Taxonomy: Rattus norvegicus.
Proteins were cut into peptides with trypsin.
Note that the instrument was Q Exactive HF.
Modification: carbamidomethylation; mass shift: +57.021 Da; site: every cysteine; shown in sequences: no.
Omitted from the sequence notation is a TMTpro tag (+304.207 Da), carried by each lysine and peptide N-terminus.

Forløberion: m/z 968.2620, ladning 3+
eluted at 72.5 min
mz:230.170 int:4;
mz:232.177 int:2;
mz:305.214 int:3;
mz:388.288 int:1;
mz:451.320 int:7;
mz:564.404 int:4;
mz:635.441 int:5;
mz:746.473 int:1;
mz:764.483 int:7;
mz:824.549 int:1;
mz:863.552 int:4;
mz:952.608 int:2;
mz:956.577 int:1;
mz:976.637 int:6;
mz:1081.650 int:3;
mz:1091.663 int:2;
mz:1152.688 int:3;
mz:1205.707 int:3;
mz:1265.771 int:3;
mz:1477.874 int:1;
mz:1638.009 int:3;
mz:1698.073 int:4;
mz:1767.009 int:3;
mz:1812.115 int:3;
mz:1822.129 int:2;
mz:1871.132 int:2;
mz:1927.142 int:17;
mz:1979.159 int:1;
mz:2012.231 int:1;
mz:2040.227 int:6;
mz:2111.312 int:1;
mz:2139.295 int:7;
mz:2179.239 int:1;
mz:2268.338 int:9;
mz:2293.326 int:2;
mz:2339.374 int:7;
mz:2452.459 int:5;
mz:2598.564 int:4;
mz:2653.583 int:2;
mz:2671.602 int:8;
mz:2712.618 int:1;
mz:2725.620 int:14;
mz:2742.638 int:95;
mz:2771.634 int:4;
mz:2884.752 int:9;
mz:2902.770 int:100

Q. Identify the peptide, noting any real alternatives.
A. SKQEALKNDLVEALK (99%)

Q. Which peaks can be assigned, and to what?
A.
y1: 451.320
y2: 564.404
y3: 635.441
y4: 764.483
y5: 863.552
y6: 976.637
y7: 1091.663
y8: 1205.707
y9: 1638.009
y11: 1822.129
b2: 824.549
b3: 952.608
b4: 1081.650
b5: 1152.688
b6: 1265.771
b7: 1698.073
b8: 1812.115
b9: 1927.142
b10: 2040.227
b11: 2139.295
b12: 2268.338
b13: 2339.374
b14: 2452.459
y4-H2O: 746.473
a10: 2012.231
a11: 2111.312
parent: 2902.770
tag ion: 305.214

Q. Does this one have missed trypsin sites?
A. Missed cleavages: 2; C-terminal to K2 and K7.